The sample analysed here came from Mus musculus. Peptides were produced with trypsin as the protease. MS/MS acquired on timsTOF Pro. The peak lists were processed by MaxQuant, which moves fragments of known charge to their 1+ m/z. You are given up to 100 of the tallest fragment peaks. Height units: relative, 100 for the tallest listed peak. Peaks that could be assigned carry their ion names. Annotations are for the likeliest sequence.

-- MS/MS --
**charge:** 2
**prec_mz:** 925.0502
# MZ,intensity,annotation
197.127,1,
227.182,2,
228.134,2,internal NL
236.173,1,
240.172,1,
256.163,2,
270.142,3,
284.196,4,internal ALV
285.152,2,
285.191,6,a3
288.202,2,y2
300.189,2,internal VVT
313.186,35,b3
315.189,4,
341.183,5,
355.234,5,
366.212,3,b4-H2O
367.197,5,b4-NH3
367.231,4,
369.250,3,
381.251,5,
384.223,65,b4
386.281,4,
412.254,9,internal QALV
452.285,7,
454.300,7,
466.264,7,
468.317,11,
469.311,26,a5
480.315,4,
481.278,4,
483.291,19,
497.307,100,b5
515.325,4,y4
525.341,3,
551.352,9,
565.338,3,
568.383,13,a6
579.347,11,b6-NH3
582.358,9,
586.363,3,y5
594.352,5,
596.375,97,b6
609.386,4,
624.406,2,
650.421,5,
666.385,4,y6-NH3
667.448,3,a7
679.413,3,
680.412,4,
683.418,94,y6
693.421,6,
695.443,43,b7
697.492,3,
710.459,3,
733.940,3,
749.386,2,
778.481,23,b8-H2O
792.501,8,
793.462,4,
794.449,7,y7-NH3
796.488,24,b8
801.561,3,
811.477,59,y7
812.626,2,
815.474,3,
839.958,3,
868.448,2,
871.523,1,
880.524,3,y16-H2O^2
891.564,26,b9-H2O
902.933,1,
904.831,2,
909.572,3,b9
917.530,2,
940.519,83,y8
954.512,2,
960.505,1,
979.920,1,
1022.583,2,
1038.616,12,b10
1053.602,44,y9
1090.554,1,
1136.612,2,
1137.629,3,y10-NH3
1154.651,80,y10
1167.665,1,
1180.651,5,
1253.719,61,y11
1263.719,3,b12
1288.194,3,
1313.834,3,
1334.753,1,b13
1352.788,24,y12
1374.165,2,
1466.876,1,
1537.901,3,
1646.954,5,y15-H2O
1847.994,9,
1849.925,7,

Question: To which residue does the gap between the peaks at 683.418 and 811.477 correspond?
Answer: The distance between the peaks is 128.059, which fits the residue mass of glutamine (Q), 128.059.

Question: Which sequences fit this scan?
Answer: ALQALVVTLEQPANLLR
ID confidence: firm

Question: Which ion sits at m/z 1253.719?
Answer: m/z 1253.719 = y11; the last 11 residues (VTLEQPANLLR), charge 1+.

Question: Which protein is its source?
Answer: Eukaryotic translation initiation factor 4 gamma 1 (Eif4g1, Q6NZJ6), residues 1527 to 1543.